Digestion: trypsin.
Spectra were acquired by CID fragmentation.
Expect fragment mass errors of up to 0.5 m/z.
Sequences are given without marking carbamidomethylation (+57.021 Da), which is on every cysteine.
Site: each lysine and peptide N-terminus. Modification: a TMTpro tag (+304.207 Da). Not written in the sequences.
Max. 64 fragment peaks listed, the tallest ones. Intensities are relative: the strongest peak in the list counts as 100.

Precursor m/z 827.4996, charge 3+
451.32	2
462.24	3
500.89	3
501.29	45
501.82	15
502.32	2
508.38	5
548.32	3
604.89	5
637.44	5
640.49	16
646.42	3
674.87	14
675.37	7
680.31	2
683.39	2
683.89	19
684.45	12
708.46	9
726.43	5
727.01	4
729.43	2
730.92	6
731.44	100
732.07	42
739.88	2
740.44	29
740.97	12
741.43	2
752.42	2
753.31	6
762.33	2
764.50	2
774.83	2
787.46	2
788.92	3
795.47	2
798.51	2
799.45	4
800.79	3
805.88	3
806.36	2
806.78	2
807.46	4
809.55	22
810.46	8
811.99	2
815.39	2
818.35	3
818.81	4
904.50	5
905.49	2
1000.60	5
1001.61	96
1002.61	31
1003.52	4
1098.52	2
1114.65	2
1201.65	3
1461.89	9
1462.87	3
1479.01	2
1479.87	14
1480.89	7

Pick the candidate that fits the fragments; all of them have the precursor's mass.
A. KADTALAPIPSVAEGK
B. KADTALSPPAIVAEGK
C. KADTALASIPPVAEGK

KADTALASIPPVAEGK, option C. Matched fragment ions of the b and y series: 11 for A, 9 for B and 19 for C.

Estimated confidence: confident
Peak assignments: 451.32: y1, 501.29: y7^2+, 508.38: y2, 548.32: b5^2+, 604.89: b6^2+, 637.44: y3, 640.49: b7^2+, 674.87: b8-18^2+, 683.89: b8^2+, 708.46: y4, 731.44: b9-18^2+, 740.44: b9^2+, 788.92: b10^2+, 807.46: y5, 904.50: y6, 905.49: y6 iso1, 1001.61: y7, 1002.61: y7 iso1, 1114.65: y8, 1201.65: y9, 1461.89: b9-18, 1479.87: b9, 1480.89: b9 iso1